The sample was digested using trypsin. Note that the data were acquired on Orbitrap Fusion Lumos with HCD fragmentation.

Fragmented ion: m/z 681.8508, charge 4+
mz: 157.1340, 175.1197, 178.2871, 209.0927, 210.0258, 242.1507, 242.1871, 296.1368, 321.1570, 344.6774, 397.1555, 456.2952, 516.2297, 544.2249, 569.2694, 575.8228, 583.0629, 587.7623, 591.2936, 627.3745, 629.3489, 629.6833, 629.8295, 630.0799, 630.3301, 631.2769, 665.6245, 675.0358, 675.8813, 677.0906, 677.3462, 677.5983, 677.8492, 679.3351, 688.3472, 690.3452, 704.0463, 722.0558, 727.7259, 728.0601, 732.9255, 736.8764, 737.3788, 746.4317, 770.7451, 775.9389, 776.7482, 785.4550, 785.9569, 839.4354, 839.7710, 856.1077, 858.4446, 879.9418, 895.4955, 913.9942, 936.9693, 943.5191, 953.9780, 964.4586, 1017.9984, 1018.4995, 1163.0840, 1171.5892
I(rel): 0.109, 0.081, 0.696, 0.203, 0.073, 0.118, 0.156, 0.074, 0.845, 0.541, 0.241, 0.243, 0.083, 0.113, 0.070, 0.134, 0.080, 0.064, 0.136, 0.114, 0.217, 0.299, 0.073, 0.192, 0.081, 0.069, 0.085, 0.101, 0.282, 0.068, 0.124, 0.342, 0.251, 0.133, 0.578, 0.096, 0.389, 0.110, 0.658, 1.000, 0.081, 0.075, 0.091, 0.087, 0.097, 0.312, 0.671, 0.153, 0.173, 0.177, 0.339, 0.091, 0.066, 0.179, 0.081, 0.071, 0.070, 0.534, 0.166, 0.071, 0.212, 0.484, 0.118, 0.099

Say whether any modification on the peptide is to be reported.
Yes, as follows: cyclisation to pyroglutamate on the N-terminus.

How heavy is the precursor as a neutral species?
Taking the proton mass 1.00728 off the m/z and then multiplying by 4 gives 2723.374 Da.

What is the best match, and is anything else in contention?
[-17.0265]-QPGMFASHPTHSISLPRPTQDIPAR (prob. 99%)

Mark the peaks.
175.1197 = y1 | 456.2952 = y4 | 575.8228 = y10²⁺ | 675.8813 = y12²⁺ | 775.9389 = y14²⁺ | 943.5191 = y17²⁺ | 629.3489 = y17³⁺ | 675.0358 = y18³⁺ | 704.0463 = y19³⁺ | 727.7259 = y20³⁺ | 776.7482 = y21³⁺ | 839.4354 = y23³⁺ | 629.8295 = y23⁴⁺ | 209.0927 = b2 | 397.1555 = b4 | 544.2249 = b5 | 587.7623 = b11²⁺ | 631.2769 = b12²⁺ | 953.9780 = b18-H2O²⁺ | 516.2297 = a5 | 677.3462 = precursor-H2O⁴⁺ | 677.5983 = precursor-NH3⁴⁺ | 296.1368 = int ASH | 629.6833 = y17³⁺ iso1 | 630.0799 = y23⁴⁺ iso1 | 630.3301 = y23⁴⁺ iso2 | 677.8492 = precursor-NH3⁴⁺ iso1 | 728.0601 = y20³⁺ iso1 | 839.7710 = y23³⁺ iso1